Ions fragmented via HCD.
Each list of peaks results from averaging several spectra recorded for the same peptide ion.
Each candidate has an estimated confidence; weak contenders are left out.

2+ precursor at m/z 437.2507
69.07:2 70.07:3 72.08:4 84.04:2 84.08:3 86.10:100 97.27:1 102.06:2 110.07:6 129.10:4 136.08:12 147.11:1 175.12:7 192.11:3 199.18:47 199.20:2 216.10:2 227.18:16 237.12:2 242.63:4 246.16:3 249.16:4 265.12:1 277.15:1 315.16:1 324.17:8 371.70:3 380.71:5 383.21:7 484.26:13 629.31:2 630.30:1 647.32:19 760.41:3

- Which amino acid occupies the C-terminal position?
  Residue: arginine (R).

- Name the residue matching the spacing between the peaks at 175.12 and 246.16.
  They sit 71.04 apart, and that matches alanine (A) (residue mass 71.04).

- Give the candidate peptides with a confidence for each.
  ILYTHAR - almost certain, 99%

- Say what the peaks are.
  175.12 (y1) | 246.16 (y2) | 383.21 (y3) | 484.26 (y4) | 242.63 (y4++) | 647.32 (y5) | 324.17 (y5++) | 760.41 (y6) | 380.71 (y6++) | 227.18 (b2) | 629.31 (y5-H2O) | 630.30 (y5-NH3) | 315.16 (y5-H2O++) | 371.70 (y6-H2O++) | 199.18 (a2) | 237.12 (internal YT-CO) | 249.16 (internal LY-CO) | 265.12 (internal YT) | 277.15 (internal LY) | 86.10 (immonium L/I) | 110.07 (immonium H) | 136.08 (immonium Y)

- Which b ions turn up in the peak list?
  b2.

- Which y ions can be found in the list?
  y1, y2, y3, y4, y5 and y6.